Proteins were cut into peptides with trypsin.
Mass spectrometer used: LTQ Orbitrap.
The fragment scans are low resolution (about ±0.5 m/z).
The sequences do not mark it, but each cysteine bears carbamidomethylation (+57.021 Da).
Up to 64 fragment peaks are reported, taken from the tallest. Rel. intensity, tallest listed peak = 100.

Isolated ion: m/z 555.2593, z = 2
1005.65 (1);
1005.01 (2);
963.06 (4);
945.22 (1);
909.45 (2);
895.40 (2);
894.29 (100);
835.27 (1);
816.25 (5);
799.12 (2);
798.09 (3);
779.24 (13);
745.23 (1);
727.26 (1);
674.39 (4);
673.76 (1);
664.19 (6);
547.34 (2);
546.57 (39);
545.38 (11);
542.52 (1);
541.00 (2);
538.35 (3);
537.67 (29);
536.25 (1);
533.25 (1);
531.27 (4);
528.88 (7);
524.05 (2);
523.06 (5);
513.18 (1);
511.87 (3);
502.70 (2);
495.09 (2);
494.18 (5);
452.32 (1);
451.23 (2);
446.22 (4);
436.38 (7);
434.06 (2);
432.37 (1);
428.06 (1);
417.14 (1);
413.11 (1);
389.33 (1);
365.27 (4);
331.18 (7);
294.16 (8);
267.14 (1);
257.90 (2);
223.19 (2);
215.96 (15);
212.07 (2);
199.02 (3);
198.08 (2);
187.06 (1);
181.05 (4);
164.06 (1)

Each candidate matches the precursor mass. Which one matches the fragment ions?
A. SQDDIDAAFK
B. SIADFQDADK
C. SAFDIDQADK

Which one? A, SQDDIDAAFK. The b and y ions that match come to 14 for A, 3 for B and 2 for C.

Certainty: 99%
Peak labels:
294.16: y2
365.27: y3
436.38: y4
664.19: y6
779.24: y7
894.29: y8
511.87: y9++
215.96: b2
331.18: b3
446.22: b4
674.39: b6
816.25: b8
199.02: b2-NH3
531.27: a5
546.57: prec-H2O++
895.40: y8 M+1